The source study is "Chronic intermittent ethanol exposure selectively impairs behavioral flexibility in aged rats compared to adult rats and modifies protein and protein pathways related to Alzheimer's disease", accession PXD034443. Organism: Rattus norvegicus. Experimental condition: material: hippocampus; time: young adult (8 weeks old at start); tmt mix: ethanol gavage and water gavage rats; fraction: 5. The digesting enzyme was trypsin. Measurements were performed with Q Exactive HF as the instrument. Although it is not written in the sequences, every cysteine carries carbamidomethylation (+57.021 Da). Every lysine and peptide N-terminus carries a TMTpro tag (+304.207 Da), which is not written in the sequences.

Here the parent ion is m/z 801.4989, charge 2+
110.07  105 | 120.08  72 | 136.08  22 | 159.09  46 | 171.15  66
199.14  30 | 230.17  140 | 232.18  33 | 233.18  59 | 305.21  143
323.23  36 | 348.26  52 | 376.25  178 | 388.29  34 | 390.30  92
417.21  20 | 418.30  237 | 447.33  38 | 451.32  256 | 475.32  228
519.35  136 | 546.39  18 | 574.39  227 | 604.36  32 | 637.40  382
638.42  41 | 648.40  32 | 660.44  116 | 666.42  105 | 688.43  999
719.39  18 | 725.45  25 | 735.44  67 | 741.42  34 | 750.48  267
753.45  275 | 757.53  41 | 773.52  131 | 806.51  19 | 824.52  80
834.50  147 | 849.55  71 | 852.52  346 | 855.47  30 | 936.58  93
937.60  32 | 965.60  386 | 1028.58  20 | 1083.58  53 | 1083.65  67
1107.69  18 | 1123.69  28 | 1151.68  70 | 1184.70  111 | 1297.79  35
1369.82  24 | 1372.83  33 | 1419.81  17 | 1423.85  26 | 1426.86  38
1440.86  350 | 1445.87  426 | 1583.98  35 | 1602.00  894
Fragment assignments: 451.32 [y1 +K], 637.40 [y2 +W], 750.48 [y3 +I], 849.55 [y4 +V], 936.58 [y5 +S], 1083.65 [y6 +F], 1184.70 [y7 +T], 418.30 [b1 +L], 519.35 [b2 +T], 666.42 [b3 +F], 753.45 [b4 +S], 852.52 [b5 +V], 965.60 [b6 +I], 1151.68 [b7 +W], 648.40 [b3-H2O], 735.44 [b4-H2O], 834.50 [b5-H2O], 390.30 [a1], 638.42 [a3], 725.45 [a4], 824.52 [a5], 937.60 [a6], 1123.69 [a7], 1602.00 [parent], 120.08 [Imm-F], 159.09 [Imm-W], 305.21 [tag ion]
Peptide: LTFSVIWK
Confidence: 0.99
Calculated monoisotopic mass: 1600.9838 Da
Intensity explained: 54%
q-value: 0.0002
Protein: DIS3-like exonuclease 2 (Dis3l2, A0A0G2K6W6)
Residues: 474-481
Neutral mass: 1600.983 Da